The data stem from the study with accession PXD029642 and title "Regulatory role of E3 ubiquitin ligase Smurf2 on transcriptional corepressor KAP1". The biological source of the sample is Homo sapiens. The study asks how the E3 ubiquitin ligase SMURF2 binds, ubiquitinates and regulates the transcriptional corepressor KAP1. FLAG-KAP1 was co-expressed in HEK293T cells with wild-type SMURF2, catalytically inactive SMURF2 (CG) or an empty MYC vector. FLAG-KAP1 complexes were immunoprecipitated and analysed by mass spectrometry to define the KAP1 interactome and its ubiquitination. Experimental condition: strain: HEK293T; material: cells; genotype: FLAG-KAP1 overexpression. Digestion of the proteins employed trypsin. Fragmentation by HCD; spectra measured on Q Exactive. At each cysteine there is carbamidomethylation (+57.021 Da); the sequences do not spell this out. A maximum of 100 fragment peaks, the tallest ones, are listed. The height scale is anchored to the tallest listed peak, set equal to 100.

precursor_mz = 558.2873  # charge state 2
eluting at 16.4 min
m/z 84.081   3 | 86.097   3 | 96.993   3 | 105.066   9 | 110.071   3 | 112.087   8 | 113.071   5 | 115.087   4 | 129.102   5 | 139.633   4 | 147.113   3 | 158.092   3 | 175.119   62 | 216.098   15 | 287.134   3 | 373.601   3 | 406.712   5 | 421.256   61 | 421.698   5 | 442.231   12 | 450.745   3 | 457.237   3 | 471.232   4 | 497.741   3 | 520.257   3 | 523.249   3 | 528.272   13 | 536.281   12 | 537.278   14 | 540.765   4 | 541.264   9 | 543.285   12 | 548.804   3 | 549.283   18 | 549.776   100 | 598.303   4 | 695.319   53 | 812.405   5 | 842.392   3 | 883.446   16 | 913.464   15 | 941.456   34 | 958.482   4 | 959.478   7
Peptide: SQAHRDFVR
Match confidence: 99%
Calculated mass: 1114.5632 Da; Error: -2.8 ppm; Cleavages seen: 6 of 8; Protein's organism: Homo sapiens; Neutral mass: 1114.560 Da; Stretches of unproven order: S1-Q2, H4-R5
Marked peaks: 549.776 [parent-NH3(2+)], 175.119 [y1], 421.256 [y3], 695.319 [b6], 941.456 [b8], 549.283 [parent-H2O(2+)], 883.446 [y7-NH3], 216.098 [b2], 913.464 [a8], 442.231 [y7-NH3(2+)], 536.281 [y4], 112.087 [Imm-R-NH3], 421.698 [b7(2+)], 406.712 [y6-NH3(2+)], 812.405 [y6-NH3], 471.232 [b8(2+)], 287.134 [b3], 842.392 [b7], 450.745 [y7(2+)], 110.071 [Imm-H], 158.092 [y1-NH3]